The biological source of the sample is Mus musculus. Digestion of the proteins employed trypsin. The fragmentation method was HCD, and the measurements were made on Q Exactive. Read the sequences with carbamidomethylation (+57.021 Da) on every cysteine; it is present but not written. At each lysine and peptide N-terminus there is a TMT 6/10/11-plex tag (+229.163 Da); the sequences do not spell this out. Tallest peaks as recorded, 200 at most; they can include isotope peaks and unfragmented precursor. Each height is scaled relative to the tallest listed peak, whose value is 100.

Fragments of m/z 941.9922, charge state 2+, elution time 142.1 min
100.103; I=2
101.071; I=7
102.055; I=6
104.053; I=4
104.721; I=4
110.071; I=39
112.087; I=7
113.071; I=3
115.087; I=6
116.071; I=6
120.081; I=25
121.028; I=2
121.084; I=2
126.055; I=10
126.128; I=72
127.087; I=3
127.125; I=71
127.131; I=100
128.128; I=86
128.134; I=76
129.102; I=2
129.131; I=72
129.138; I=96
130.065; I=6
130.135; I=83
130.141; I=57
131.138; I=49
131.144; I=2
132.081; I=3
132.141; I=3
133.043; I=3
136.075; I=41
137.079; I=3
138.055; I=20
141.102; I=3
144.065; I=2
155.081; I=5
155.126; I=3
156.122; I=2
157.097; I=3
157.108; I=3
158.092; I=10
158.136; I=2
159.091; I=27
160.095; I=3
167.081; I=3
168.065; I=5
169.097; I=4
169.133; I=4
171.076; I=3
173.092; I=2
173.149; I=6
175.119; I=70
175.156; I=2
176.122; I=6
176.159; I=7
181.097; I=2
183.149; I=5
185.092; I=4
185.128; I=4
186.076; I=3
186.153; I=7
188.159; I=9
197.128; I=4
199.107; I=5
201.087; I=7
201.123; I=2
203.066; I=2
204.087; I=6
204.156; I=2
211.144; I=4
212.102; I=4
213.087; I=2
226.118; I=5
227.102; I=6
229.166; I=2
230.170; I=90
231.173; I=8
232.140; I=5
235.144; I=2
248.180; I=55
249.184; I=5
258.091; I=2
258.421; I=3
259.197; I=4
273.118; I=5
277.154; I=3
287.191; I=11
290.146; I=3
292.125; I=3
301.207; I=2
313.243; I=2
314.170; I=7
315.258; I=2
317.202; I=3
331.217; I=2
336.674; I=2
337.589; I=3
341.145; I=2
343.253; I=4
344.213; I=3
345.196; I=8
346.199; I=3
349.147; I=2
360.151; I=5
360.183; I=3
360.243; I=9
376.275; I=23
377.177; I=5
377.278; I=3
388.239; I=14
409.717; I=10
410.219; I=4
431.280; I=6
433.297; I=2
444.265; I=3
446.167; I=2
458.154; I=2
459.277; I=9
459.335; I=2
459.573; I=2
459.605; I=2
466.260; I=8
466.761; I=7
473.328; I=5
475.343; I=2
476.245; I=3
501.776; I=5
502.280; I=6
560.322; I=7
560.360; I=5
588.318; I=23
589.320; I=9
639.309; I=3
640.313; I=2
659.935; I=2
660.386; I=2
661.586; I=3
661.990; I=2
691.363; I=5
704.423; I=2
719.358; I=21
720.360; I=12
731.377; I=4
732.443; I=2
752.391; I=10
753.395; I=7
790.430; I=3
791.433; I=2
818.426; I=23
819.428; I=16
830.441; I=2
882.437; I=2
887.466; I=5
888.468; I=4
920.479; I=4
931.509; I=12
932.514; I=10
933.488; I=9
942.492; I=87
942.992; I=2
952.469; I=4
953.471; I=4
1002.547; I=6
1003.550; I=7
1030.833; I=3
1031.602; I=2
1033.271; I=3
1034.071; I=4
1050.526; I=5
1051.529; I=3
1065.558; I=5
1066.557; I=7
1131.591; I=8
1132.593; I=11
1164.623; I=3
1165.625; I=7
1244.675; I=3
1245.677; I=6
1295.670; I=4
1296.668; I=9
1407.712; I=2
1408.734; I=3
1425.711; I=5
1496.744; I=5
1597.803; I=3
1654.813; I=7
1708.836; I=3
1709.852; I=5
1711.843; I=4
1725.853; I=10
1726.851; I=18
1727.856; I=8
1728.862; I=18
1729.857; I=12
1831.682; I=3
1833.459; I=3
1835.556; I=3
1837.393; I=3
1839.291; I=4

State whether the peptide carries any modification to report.
No reportable modification.

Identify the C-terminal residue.
It is arginine (R).

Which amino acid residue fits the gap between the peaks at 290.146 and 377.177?
Gap of 87.031 observed, consistent with residue mass 87.032 for serine (S).

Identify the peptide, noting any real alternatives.
GTAEMVLAELYVSDR, probability 0.99

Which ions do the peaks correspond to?
Imm-E at 102.055 | Imm-M at 104.053 | Imm-R-NH3 at 112.087 | tag reporter at 126.128 | tag reporter at 127.125 | tag reporter at 127.131 | tag reporter at 128.128 | tag reporter at 128.134 | tag reporter at 129.131 | tag reporter at 129.138 | tag reporter at 130.135 | tag reporter at 130.141 | tag reporter at 131.138 | tag reporter at 131.144 | tag reporter M+1 at 132.141 | Imm-Y at 136.075 | Imm-Y M+1 at 137.079 | y1-H2O at 157.108 | y1-NH3 at 158.092 | y1 at 175.119 | y1 M+1 at 176.122 | intact tag at 230.170 | intact tag M+1 at 231.173 | a1 at 259.197 | y2-NH3 at 273.118 | b1 at 287.191 | y2 at 290.146 | int(LAE) at 314.170 | y3-NH3 at 360.151 | a2 at 360.243 | y3 at 377.177 | b2 at 388.239 | a3 at 431.280 | b3 at 459.277 | y4 at 476.245 | a4 at 560.322 | b4 at 588.318 | b4 M+1 at 589.320 | y5 at 639.309 | y5 M+1 at 640.313 | a5 at 691.363 | b5 at 719.358 | b5 M+1 at 720.360 | y6 at 752.391 | y6 M+1 at 753.395 | a6 at 790.430 | a6 M+1 at 791.433 | b6 at 818.426 | b6 M+1 at 819.428 | b7 at 931.509 | b7 M+1 at 932.514 | y8 at 952.469 | y8 M+1 at 953.471 | b8 at 1002.547 | b8 M+1 at 1003.550 | y9 at 1065.558 | b9 at 1131.591 | b9 M+1 at 1132.593 | y10 at 1164.623 | b10 at 1244.675 | y11 at 1295.670

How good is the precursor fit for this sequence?
The deviation from the calculated m/z of 941.9927 is -0.6 ppm.